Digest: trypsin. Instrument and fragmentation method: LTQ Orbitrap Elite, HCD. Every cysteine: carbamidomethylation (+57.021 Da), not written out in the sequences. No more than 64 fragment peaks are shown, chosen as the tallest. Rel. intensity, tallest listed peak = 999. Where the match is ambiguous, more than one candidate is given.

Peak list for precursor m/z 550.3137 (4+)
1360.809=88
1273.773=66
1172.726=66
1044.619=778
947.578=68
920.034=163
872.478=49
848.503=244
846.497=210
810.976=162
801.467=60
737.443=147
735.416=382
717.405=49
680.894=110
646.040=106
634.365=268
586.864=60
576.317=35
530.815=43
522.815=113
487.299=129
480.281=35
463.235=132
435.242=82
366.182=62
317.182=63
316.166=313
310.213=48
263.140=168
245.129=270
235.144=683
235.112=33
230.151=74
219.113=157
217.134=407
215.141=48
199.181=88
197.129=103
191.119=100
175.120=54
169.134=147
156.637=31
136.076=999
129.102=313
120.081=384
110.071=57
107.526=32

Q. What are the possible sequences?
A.
1. YVPFAFLSTKPVLTFSRPK (confident, 99%)

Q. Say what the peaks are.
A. [(487.299, "y4"), (634.365, "y5"), (735.416, "y6"), (848.503, "y7"), (947.578, "y8"), (1044.619, "y9"), (522.815, "y9++"), (1172.726, "y10"), (586.864, "y10++"), (1273.773, "y11"), (1360.809, "y12"), (680.894, "y12++"), (737.443, "y13++"), (810.976, "y14++"), (846.497, "y15++"), (920.034, "y16++"), (646.040, "y17+++"), (263.140, "b2"), (129.102, "y1-H2O"), (717.405, "y6-H2O"), (245.129, "b2-H2O"), (235.144, "a2"), (169.134, "int. VP-CO"), (191.119, "int. FA-CO"), (197.129, "int. VP"), (215.141, "int. LT"), (219.113, "int. FA"), (230.151, "int. TK"), (310.213, "int. PVL"), (316.166, "int. PFA"), (317.182, "int. STK"), (366.182, "int. FAF"), (463.235, "int. PFAF"), (576.317, "int. PFAFL"), (120.081, "imm. F"), (136.076, "imm. Y")]

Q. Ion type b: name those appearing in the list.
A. b2.

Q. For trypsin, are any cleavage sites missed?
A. No site was missed.

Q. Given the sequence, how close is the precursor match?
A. The expected m/z is 550.3148, making the error -1.9 ppm.